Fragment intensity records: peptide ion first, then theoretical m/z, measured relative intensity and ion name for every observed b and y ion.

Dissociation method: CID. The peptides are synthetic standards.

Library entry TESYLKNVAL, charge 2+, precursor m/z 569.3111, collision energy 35
203.139 ... 25.0% = y2
231.098 ... 27.0% = b2
302.207 ... 1.0% = y3
318.130 ... 6.0% = b3
416.250 ... 3.0% = y4
418.711 ... 2.0% = b7²⁺
454.266 ... 22.0% = y8²⁺
468.245 ... 26.0% = b8²⁺
481.193 ... 21.0% = b4
503.764 ... 100.0% = b9²⁺
518.787 ... 2.0% = y9²⁺
544.345 ... 23.0% = y5
594.277 ... 21.0% = b5
657.429 ... 21.0% = y6
722.372 ... 7.0% = b6
820.493 ... 10.0% = y7
836.415 ... 5.0% = b7
907.525 ... 68.0% = y8
935.483 ... 52.0% = b8
1006.520 ... 39.0% = b9

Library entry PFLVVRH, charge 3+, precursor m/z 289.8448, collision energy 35
156.077 ... 61.0% = y1
156.593 ... 6.0% = y2²⁺
206.127 ... 6.0% = y3²⁺
245.128 ... 24.0% = b2
255.661 ... 13.0% = y4²⁺
312.178 ... 74.0% = y2
356.729 ... 61.0% = b6²⁺
358.213 ... 20.0% = b3
385.737 ... 100.0% = y6²⁺
411.246 ... 52.0% = y3
457.281 ... 13.0% = b4
510.315 ... 34.0% = y4
623.399 ... 1.0% = y5

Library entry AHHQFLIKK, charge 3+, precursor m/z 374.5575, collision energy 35
138.108 ... 1.0% = y2²⁺
147.113 ... 12.0% = y1
173.585 ... 2.0% = b3²⁺
194.650 ... 1.0% = y3²⁺
209.103 ... 34.0% = b2
237.614 ... 10.0% = b4²⁺
251.192 ... 4.0% = y4²⁺
275.208 ... 6.0% = y2
311.148 ... 27.0% = b5²⁺
324.726 ... 7.0% = y5²⁺
346.162 ... 25.0% = b3
367.690 ... 14.0% = b6²⁺
388.292 ... 28.0% = y3
424.232 ... 12.0% = b7²⁺
457.285 ... 100.0% = y7²⁺
474.221 ... 12.0% = b4
488.280 ... 8.0% = b8²⁺
501.376 ... 29.0% = y4
525.814 ... 18.0% = y8²⁺
621.289 ... 7.0% = b5
648.444 ... 7.0% = y5
734.373 ... 7.0% = b6
776.503 ... 2.0% = y6
847.457 ... 15.0% = b7

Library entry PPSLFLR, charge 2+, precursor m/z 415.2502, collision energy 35
175.119 ... 4.0% = y1
195.113 ... 5.0% = b2
282.145 ... 2.0% = b3
366.724 ... 100.0% = y6²⁺
395.229 ... 2.0% = b4
435.271 ... 7.0% = y3
542.297 ... 2.0% = b5
548.355 ... 8.0% = y4
635.388 ... 28.0% = y5
655.381 ... 4.0% = b6
732.440 ... 68.0% = y6

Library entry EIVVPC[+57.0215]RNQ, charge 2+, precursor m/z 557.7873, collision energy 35
243.134 ... 7.0% = b2
261.119 ... 11.0% = y2
337.656 ... 18.0% = y5²⁺
342.202 ... 20.0% = b3
387.190 ... 6.0% = y6²⁺
417.220 ... 1.0% = y3
436.724 ... 3.0% = y7²⁺
441.271 ... 23.0% = b4
484.753 ... 3.0% = b8²⁺
493.266 ... 1.0% = y8²⁺
577.251 ... 1.0% = y4
674.304 ... 100.0% = y5
773.372 ... 15.0% = y6
872.441 ... 6.0% = y7
968.498 ... 4.0% = b8